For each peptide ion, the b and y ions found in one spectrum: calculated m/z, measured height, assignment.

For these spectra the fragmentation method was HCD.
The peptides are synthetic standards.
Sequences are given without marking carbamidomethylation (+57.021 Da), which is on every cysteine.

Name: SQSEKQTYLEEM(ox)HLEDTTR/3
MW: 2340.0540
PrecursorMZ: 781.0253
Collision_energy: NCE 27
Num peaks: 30
175.1190 14 y1
216.0979 86 b2
377.2143 71 y3
436.2170 57 y7²⁺
492.2412 29 y4
509.7347 43 y8²⁺
574.2560 29 y9²⁺
621.2839 100 y5
638.7773 14 y10²⁺
688.3260 43 b6
695.3194 14 y11²⁺
734.3679 100 y6
776.8510 29 y12²⁺
789.3737 14 b7
804.3539 29 b13²⁺
827.3749 43 y13²⁺
860.8960 14 b14²⁺
871.4268 71 y7
891.4042 43 y14²⁺
925.4173 14 b15²⁺
952.4371 29 b8
955.4517 57 y15²⁺
982.9307 29 b16²⁺
1018.4622 29 y8
1019.9730 14 y16²⁺
1063.4890 86 y17²⁺
1065.5211 29 b9
1194.5637 14 b10
1276.5474 29 y10
1323.6063 14 b11

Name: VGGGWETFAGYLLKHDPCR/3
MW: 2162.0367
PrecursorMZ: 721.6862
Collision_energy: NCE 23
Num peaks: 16
157.0972 17 b2
214.1186 8 b3
271.1401 17 b4
432.2024 50 y3
457.2194 25 b5
586.2620 17 b6
629.8217 17 y10²⁺
665.3403 25 y11²⁺
738.8745 33 y12²⁺
789.3983 83 y13²⁺
853.9196 100 y14²⁺
866.4281 25 b16²⁺
946.9592 33 y15²⁺
975.4700 17 y16²⁺
1003.9807 42 y17²⁺
1032.4915 75 y18²⁺

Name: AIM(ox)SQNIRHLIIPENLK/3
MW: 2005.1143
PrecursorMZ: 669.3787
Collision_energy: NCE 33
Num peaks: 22
147.1128 27 y1
185.1284 32 b2
260.1969 14 y2
300.6712 2 y5²⁺
332.1638 17 b3
357.2133 4 y6²⁺
374.2398 18 y3
534.2744 15 b9²⁺
590.8164 22 b10²⁺
600.3351 100 y5
616.8773 10 y10²⁺
647.3585 17 b11²⁺
673.4194 3 y11²⁺
703.9005 12 b12²⁺
713.4192 28 y6
730.4408 15 y12²⁺
794.4701 10 y13²⁺
826.5033 19 y7
837.9861 52 y14²⁺
911.5038 58 y15²⁺
930.4825 10 b8
1067.5415 7 b9

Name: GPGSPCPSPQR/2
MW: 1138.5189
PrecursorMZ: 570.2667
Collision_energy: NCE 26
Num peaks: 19
155.0815 6 b2
175.1190 4 y1
212.1030 4 b3
299.1350 50 b4
372.6765 2 y6²⁺
396.1878 2 b5
400.2303 7 y3
421.2029 47 y7²⁺
464.7189 7 y8²⁺
487.2623 2 y4
541.7560 9 y10²⁺
556.2184 9 b6
584.3151 29 y5
740.3032 4 b8
744.3458 7 y6
841.3985 100 y7
928.4305 3 y8
965.4146 2 b10
985.4520 11 y9

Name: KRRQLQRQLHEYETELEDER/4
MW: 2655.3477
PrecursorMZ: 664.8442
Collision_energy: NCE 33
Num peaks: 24
175.1190 26 y1
221.1559 2 b3²⁺
304.1616 100 y2
419.1885 10 y3
448.9410 14 b10³⁺
491.9552 30 b11³⁺
546.3096 16 b12³⁺
548.2311 16 y4
589.3238 34 b13³⁺
604.3784 2 b9²⁺
623.0063 8 b14³⁺
661.3151 28 y5
666.0206 30 b15³⁺
672.9078 6 b10²⁺
703.7153 6 b16³⁺
737.4291 6 b11²⁺
746.7294 8 b17³⁺
785.0718 46 b18³⁺
790.3577 12 y6
883.4821 4 b13²⁺
891.4054 18 y7
998.5272 4 b15²⁺
1020.4480 6 y8
1183.5114 4 y9

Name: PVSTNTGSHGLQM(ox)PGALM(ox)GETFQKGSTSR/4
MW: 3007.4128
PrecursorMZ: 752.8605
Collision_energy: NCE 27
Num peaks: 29
197.1284 41 b2
284.1605 9 b3
441.2092 3 b9²⁺
469.7200 6 b10²⁺
506.2645 6 y9²⁺
507.2521 12 y5
526.2620 6 b11²⁺
561.6104 9 y16³⁺
590.2913 12 b12²⁺
599.2966 3 y11²⁺
635.3471 6 y6
663.8090 22 b13²⁺
672.8143 6 y12²⁺
729.3563 6 y13²⁺
744.3522 12 b8
763.4057 6 y7
776.3646 6 b16²⁺
793.3856 3 y15²⁺
803.7144 6 y23³⁺
832.9067 3 b17²⁺
837.3969 6 y24³⁺
841.9120 50 y16²⁺
875.4113 6 y25³⁺
909.0938 9 y26³⁺
915.4297 6 y17²⁺
938.1045 69 y27³⁺
938.4326 100 b10
971.1273 9 y28³⁺
1011.5218 3 y9

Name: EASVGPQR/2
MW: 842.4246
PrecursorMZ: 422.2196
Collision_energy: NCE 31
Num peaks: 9
175.1190 13 y1
201.0870 4 b2
278.6637 4 y5²⁺
288.1190 2 b3
400.2303 19 y3
457.2518 100 y4
556.3202 13 y5
643.3522 33 y6
714.3893 3 y7

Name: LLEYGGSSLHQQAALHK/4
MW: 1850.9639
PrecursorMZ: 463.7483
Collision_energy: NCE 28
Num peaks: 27
147.1128 7 y1
227.1754 36 b2
284.1717 15 y2
356.2180 10 b3
378.2122 2 y10³⁺
397.2558 8 y3
407.2229 4 y11³⁺
426.2301 3 y12³⁺
445.2372 4 y13³⁺
466.7567 23 y8²⁺
468.2929 11 y4
499.5917 9 y14³⁺
519.2813 4 b4
523.2987 15 y9²⁺
539.3300 7 y5
566.8147 34 y10²⁺
576.3028 3 b5
580.3005 3 y16³⁺
593.2986 2 b11²⁺
610.3307 28 y11²⁺
633.3243 2 b6
638.8415 30 y12²⁺
667.3522 100 y13²⁺
748.8839 28 y14²⁺
795.4471 9 y7
813.4052 4 y15²⁺
932.5061 7 y8